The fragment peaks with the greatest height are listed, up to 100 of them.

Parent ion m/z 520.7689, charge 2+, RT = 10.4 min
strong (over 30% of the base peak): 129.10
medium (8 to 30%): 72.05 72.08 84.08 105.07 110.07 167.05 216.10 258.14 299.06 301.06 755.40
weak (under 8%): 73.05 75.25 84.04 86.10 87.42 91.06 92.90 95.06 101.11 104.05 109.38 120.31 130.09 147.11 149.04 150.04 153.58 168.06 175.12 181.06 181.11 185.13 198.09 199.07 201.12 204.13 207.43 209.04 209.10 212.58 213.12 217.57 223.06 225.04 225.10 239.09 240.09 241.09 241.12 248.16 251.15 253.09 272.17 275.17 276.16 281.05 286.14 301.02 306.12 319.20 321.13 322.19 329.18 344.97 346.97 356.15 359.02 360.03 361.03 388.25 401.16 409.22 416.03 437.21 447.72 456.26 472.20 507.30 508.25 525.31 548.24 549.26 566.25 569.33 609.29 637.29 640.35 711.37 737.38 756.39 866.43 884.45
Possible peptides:
* [+57.0215]-VEDALHATK (more likely than not)
Observed mass: 1039.523 Da
Fragment matches: y1 147.11, y2 248.16, y3 319.20, y4 456.26, y5 569.33, y7 755.40, y8 884.45, b2 286.14, b3 401.16, b4 472.20, b8++ 447.72, y1-NH3 130.09, y7-H2O 737.38, y8-H2O 866.43, a1 129.10, a2 258.14, HA-CO internal 181.11, AL internal 185.13, HA internal 209.10, LH internal 251.15, ALH internal 322.19, DALH internal 437.21, imm. V 72.08, imm. E-H2O 84.04, imm. K-NH3 84.08, imm. L/I 86.10, imm. K 101.11, imm. H 110.07

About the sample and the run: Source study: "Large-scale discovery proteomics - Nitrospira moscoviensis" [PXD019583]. Species sampled: Nitrospira moscoviensis. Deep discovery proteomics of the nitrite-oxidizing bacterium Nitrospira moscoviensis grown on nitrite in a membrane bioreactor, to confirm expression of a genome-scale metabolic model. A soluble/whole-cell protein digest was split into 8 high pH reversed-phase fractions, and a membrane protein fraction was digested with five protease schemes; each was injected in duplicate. Recorded for this sample: run type: fraction series; strain: M-1; genome: NZ_CP011801.1; material: cells; medium: NOB mineral salts medium with nitrite; setting: membrane bioreactor, steady state; extract: soluble protein fraction, high pH reversed-phase fractionated; fraction: high pH fraction 2. enzyme=trypsin. Source instrument: Q Exactive.